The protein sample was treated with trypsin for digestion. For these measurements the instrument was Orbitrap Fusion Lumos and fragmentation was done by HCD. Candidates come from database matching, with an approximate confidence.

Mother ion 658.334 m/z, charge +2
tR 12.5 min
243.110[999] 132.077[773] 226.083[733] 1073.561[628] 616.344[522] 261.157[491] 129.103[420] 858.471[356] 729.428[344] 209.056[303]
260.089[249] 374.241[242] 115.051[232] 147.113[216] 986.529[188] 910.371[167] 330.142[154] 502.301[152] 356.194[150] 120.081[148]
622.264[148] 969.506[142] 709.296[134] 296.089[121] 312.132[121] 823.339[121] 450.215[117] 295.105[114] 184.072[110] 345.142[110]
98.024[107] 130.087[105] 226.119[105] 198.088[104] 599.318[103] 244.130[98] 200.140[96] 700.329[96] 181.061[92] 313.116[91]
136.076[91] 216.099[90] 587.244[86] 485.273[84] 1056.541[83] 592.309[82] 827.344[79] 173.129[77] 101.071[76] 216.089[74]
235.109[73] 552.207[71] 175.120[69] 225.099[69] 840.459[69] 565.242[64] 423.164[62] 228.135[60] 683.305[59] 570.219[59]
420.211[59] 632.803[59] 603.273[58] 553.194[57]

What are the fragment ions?
147.11	y1 +K
261.16	y2 +N
374.24	y3 +L
502.30	y4 +Q
616.34	y5 +N
729.43	y6 +I
858.47	y7 +E
986.53	y8 +Q
1073.56	y9 +S
243.11	b2 +NQ
330.14	b3 +S
587.24	b5 +QE
700.33	b6 +I
129.10	y1-H2O
130.09	y1-NH3
244.13	y2-NH3
485.27	y4-NH3
599.32	y5-NH3
840.46	y7-H2O
969.51	y8-NH3
1056.54	y9-NH3
592.31	y10-H2O++
225.10	b2-H2O
226.08	b2-NH3
312.13	b3-H2O
313.12	b3-NH3
570.22	b5-NH3
683.31	b6-NH3
198.09	int(QS-H2O)
200.14	int(IN-CO)
216.10	int(QS)
228.14	int(IN)
345.14	int(SQE)
356.19	int(INQ)
101.07	immonium Q

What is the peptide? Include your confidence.
NQSQEINQLNK 0.99

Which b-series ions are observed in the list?
b2, b3, b5 and b6.

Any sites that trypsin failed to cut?
None were missed.

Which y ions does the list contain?
y1, y2, y3, y4, y5, y6, y7, y8 and y9.

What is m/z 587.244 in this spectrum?
The signal at m/z 587.244 is annotated b5: the first 5 residues (NQSQE), charge 1+.